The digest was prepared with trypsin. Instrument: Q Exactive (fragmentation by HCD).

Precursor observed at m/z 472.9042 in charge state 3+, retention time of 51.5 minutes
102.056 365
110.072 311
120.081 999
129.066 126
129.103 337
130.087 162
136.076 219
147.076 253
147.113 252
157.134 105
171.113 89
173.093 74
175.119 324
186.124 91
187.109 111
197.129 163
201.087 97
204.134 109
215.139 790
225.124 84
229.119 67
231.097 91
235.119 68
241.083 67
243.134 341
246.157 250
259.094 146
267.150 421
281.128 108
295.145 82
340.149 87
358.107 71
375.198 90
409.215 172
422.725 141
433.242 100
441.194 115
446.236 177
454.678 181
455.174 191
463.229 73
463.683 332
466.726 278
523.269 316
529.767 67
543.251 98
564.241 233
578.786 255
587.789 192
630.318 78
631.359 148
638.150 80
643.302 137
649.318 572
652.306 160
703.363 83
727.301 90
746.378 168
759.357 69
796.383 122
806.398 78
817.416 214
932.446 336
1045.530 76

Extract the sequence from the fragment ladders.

At charge 3+, a precursor m/z of 472.9042 gives a neutral mass of 1415.691 Da.

The y ladder begins at 19.018 (water plus a proton) and is read from the C-terminus:
y1 175.119: +156.101 = R
y2 246.157: +71.038 = A
y3 375.198: +129.041 = E
y4 446.236: +71.038 = A
y5 631.359: +185.123 = K(+57.02)
y6 746.378: +115.019 = D
y7 817.416: +71.038 = A
y8 932.446: +115.030 = D
y9 1045.530: +113.084 = L/I
From the end of the y ladder to the whole peptide (MH+): 371.17 = an unresolved gap

Combined: [371.17]LDADK(cam)AEAR. These steps give only the mass of each gap. I and L are not distinguished.

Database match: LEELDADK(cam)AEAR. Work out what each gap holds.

LEE accounts for the 371.17 gap (calc. 371.169).
Whole peptide: calculated 1415.689 Da, measured 1415.691.

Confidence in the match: 0.90
Peak labels:
a2	215.139
immonium E	102.056
b2	243.134
y8	932.446
y1	175.119
y9^2	523.269
y8^2	466.726
y10-H2O^2	578.786
y2	246.157
y7	817.416
y10^2	587.789
y4	446.236
y7^2	409.215
y6	746.378
y11^2	652.306
y5	631.359
y11-H2O^2	643.302
y3	375.198
b2-H2O	225.124
y9	1045.530